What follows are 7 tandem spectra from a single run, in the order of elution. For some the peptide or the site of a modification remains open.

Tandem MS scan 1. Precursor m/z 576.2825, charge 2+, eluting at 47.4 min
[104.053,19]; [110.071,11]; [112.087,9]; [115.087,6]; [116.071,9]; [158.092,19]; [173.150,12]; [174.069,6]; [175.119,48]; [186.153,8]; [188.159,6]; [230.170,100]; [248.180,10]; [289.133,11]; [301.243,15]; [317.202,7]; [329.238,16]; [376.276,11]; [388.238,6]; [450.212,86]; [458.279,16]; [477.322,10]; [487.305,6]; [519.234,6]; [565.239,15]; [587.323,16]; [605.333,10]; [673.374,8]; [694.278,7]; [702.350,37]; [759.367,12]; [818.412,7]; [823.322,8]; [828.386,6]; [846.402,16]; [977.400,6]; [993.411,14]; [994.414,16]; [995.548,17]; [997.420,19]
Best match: (+229.16)-VEEDGSMR, confident
Molecular formula: C43[13C]4H79N12[15N]O18S | Explained intensity: 70% | Protein match: Lipocalin/cytosolic fatty-acid binding domain-containing protein (LOC100053653, A0A5F5PJ61) | Organism: Equus caballus | Order taken from the database: none
Matched peaks:
imm(M): 104.053
imm(R-NH3): 112.087
y1-NH3: 158.092
y1: 175.119
tag ion: 230.170
y2-NH3: 289.133
a1: 301.243
b1: 329.238
y4: 450.212
b2: 458.279
y5: 565.239
b3: 587.323
y6: 694.278
b4: 702.350
b5: 759.367
a6: 818.412
y7: 823.322
b6-H2O: 828.386
b6: 846.402

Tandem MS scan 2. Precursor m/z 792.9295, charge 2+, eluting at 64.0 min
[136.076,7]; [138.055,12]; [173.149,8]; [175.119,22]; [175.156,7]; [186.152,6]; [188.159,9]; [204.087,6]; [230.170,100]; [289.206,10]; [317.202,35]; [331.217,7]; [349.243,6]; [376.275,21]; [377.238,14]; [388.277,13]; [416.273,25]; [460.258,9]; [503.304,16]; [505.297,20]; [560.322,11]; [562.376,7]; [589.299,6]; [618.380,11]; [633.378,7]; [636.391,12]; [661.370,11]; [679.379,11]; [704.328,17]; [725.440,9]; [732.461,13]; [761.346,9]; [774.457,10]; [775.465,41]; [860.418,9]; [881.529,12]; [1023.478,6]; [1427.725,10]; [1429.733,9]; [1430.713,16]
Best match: (+229.16)-TEEDGVYSVK(+229.16), confident
Molecular formula: C64[13C]8H115N13[15N]2O24 | Explained intensity: 37% | Order taken from the database: S8-V9
Matched peaks:
imm(Y): 136.076
tag ion: 230.170
b1: 331.217
y1: 376.275
b2: 460.258
y3: 562.376
b3: 589.299
b4: 704.328
y4: 725.440
b5: 761.346
b6: 860.418
y6: 881.529
b7: 1023.478

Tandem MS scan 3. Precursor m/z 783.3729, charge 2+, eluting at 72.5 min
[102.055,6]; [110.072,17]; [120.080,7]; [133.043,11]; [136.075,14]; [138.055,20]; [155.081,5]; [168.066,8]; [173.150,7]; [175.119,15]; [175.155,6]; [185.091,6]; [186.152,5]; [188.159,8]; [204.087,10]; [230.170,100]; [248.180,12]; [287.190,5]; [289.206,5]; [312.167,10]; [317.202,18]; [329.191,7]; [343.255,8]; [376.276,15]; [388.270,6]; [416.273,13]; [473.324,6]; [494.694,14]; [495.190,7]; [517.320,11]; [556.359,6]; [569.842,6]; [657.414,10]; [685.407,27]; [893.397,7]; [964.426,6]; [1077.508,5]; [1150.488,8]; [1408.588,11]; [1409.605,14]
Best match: (+229.16)-WSC(+57.02)TEALC(+57.02)PGR, fairly confident
Molecular formula: C63[13C]4H105N18[15N]O20S2 | Explained intensity: 37% | Protein match: VWFD domain-containing protein (F6WJD5) | Organism: Equus caballus | Order taken from the database: S2-E5, P9-G10
Matched peaks:
imm(E): 102.055
imm(C(cam)): 133.043
y1: 175.119
tag ion: 230.170
y3-NH3: 312.167
y3: 329.191
b5: 893.397
b6: 964.426
b7: 1077.508
y10: 1150.488

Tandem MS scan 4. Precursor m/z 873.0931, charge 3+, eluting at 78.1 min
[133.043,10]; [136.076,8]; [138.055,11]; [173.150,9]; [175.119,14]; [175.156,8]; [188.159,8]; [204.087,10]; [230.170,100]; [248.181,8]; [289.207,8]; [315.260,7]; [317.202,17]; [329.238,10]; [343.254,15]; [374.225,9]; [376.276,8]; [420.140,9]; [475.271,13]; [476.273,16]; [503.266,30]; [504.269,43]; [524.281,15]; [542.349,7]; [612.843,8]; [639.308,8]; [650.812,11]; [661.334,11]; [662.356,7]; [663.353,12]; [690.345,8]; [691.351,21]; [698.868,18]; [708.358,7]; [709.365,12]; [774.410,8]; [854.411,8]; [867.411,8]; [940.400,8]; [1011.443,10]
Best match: (+229.16)-GLTC(+57.02)LNSEQSPPLC(+57.02)HNYELR, tentative
Matched peaks:
imm(C(cam)): 133.043
imm(Y): 136.076
y1: 175.119
tag ion: 230.170
p-NH3^3+: 867.411

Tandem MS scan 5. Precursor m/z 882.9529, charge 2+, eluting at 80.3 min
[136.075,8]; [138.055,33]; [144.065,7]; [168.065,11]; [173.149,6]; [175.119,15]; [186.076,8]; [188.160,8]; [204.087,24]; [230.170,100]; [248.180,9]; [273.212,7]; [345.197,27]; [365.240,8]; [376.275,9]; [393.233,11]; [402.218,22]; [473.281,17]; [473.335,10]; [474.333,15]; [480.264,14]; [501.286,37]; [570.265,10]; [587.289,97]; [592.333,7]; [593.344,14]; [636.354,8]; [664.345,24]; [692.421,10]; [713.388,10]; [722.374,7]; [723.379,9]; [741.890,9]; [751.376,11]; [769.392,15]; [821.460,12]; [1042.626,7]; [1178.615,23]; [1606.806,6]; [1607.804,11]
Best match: (+229.16)-YSIVELEDPNSNR, confident
Molecular formula: C73[13C]4H122N19[15N]O27 | Explained intensity: 46% | Protein match: Alpha-2-macroglobulin like 1 (A2ML1, F6YA47) | Organism: Equus caballus | Order taken from the database: L6-D8, P9-N12
Matched peaks:
imm(Y): 136.075
y1: 175.119
tag ion: 230.170
a1: 365.240
b1: 393.233
b2: 480.264
y5-NH3: 570.265
y5: 587.289
b3: 593.344
b4: 692.421
b5: 821.460
b8: 1178.615

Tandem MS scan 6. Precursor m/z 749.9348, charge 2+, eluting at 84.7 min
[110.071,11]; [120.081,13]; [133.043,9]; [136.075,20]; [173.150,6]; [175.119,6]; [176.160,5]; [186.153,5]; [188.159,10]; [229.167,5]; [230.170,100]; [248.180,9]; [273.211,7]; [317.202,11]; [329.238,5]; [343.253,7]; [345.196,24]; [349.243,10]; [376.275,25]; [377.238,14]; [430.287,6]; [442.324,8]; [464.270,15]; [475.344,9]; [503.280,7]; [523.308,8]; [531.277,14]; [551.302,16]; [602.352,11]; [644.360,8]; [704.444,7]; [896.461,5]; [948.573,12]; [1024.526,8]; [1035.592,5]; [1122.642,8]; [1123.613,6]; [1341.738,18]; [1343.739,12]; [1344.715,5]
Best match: (+229.16)-FSSPFTQVK(+229.16), confident
Molecular formula: C65[13C]8H113N13[15N]2O18 | Explained intensity: 53% | Protein match: Deoxyribonuclease-1 (DNASE1, Q4AEE3) | Organism: Equus caballus | Order taken from the database: P4-F5
Matched peaks:
imm(F): 120.081
tag ion: 230.170
a1: 349.243
y1: 376.275
b1: 377.238
b2: 464.270
y2: 475.344
a3: 523.308
b3: 551.302
y4: 704.444
b6: 896.461
y6: 948.573
b7: 1024.526
y7: 1035.592
y8: 1122.642
b8: 1123.613

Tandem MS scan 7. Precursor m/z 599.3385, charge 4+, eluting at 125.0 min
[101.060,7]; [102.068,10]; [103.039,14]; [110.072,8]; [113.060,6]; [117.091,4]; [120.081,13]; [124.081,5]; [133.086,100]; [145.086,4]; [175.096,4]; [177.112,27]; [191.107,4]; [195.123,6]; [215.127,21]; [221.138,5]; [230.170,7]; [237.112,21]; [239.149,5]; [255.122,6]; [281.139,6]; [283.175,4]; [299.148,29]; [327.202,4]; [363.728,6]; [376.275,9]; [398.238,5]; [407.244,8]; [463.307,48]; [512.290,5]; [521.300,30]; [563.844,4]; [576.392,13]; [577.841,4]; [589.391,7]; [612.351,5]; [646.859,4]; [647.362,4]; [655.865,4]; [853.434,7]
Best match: (+229.16)-VFLHSLDISSFDDLISK(+229.16), confident
Molecular formula: C105[13C]8H178N22[15N]2O32 | Explained intensity: 37% | Order taken from the database: V1-L3, L6-D7, S9-D13
Matched peaks:
imm(H): 110.072
imm(F): 120.081
tag ion: 230.170
b4^2+: 363.728
y1: 376.275
b5-H2O^2+: 398.238
b5^2+: 407.244
y2: 463.307
b7-H2O^2+: 512.290
b7^2+: 521.300
y3: 576.392
b8^2+: 577.841
b3: 589.391
b9-H2O^2+: 612.351
b10-H2O^2+: 655.865
b13^2+: 853.434

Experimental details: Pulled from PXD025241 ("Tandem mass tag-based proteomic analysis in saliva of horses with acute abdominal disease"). The sample was obtained from Equus caballus. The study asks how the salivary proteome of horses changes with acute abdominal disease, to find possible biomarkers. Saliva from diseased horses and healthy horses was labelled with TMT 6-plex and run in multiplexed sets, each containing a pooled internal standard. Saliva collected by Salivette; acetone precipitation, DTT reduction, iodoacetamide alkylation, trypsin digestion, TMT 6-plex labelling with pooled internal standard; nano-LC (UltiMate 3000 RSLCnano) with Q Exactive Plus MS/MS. Sample details: material: saliva; mixed conditions: acute abdominal disease and healthy horses with pooled internal standard. The proteins underwent trypsin digestion. Acquisition instrument: Q Exactive Plus.